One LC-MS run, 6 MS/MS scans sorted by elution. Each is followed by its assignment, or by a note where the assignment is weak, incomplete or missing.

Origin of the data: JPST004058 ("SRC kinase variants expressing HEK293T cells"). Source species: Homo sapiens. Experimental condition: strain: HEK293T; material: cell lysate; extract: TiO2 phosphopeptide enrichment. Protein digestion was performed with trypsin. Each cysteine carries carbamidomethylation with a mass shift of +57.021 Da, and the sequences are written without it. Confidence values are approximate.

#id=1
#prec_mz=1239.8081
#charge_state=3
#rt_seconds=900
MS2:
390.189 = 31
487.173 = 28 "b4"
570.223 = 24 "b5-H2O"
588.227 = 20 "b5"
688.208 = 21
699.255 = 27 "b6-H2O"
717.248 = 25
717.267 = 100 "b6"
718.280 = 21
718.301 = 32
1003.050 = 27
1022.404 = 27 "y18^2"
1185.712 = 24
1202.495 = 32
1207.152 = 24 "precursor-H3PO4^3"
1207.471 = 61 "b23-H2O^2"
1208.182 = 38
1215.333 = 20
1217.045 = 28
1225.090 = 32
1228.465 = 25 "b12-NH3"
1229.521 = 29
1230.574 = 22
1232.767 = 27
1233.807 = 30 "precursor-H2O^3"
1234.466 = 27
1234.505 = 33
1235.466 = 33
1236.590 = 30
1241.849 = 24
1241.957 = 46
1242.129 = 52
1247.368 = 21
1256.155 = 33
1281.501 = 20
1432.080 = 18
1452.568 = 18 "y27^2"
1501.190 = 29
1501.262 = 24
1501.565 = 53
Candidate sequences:
* NEENTEPGAESSENADDPNKDTSENADGQS[Phospho]DENK	0.40
* NEENTEPGAESSENADDPNKDTS[Phospho]ENADGQSDENK	0.15
* something unlisted	0.45

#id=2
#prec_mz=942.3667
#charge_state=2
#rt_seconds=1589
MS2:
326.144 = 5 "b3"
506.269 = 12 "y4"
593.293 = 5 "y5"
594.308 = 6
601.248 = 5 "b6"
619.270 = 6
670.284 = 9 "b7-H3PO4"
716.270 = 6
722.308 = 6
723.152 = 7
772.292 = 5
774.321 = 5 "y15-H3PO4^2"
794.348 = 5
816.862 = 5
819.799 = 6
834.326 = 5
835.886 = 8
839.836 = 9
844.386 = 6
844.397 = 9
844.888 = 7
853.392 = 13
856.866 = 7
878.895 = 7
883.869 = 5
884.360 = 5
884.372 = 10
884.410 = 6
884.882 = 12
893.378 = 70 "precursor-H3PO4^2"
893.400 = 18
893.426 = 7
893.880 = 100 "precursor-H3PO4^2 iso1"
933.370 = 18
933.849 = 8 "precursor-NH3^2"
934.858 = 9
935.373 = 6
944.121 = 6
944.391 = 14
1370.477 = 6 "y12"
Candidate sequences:
* THSTSSS[Phospho]LGS[Phospho]GESPFSR	0.45
* THSTSSS[Phospho]LGSGES[Phospho]PFSR	0.15
* THSTSSSLGS[Phospho]GES[Phospho]PFSR	0.10
* something unlisted	0.30

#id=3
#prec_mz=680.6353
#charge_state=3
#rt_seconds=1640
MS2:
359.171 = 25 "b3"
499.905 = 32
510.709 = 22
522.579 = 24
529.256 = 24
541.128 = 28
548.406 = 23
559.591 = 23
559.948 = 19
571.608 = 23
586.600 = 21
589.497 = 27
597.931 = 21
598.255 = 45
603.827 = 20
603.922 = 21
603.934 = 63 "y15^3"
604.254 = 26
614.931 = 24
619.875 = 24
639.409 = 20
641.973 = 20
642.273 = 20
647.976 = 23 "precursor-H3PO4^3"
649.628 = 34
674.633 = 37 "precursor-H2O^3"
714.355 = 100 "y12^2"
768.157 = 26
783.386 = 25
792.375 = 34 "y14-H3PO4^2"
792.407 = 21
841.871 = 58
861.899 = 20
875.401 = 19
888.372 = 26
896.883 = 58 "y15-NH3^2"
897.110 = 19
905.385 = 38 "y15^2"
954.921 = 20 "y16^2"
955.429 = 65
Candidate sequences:
* MVQSS[Phospho]PPISGEDNKWER	0.80
* MVQS[Phospho]SPPISGEDNKWER	0.10

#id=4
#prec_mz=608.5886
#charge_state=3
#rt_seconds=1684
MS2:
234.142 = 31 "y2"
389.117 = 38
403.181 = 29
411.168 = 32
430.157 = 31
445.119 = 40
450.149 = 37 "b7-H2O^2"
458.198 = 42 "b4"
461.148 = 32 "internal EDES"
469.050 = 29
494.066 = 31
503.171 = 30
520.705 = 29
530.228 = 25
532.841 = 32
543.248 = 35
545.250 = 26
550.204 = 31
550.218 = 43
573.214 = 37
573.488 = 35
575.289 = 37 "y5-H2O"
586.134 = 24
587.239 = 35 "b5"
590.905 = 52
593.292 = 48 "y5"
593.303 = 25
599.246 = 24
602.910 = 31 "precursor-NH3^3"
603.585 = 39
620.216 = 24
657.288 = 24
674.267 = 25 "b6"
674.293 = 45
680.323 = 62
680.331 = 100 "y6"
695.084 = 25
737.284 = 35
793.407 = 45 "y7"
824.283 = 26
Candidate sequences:
* GREDESY[Phospho]NISEVMSK	0.95
Modified residues: phosphorylation on Y7 | Formula: C71H115N20O32PS | Residues whose order the peaks leave open: G1-D4, Y7-N8, E11-M13, S14-K15

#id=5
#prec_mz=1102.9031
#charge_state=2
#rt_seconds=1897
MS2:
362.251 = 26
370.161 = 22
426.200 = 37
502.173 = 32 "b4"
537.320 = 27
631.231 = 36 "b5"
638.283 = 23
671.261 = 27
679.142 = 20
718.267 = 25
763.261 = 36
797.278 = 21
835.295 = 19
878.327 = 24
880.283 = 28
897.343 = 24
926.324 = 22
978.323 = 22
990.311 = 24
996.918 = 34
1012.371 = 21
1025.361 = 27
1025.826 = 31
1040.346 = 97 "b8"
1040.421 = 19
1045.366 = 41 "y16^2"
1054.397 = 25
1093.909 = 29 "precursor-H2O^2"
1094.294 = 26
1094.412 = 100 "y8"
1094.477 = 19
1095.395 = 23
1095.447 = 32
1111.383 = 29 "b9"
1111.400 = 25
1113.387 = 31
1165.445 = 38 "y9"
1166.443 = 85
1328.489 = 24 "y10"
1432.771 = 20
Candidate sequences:
* DQEEEMDYAPDDVY[Phospho]DYK	0.45
* DQEEEMDYAPDDVYDY[Phospho]K	0.40

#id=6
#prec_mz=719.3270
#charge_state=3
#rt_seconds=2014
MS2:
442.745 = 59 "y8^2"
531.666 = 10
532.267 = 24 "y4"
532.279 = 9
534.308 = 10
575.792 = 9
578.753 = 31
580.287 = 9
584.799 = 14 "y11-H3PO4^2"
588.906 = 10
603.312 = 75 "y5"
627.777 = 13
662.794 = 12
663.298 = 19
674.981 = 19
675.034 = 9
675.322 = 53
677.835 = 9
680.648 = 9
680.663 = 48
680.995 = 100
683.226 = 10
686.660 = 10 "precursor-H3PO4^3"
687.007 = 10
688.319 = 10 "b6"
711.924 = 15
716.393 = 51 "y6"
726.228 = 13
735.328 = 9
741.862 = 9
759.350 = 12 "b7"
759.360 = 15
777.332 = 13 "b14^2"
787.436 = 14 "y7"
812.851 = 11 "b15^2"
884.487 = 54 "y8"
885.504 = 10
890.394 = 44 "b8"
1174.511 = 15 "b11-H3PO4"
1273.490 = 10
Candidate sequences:
* KTDDVEAMS[Phospho]SQPALALDER	0.50
* KTDDVEAMSS[Phospho]QPALALDER	0.40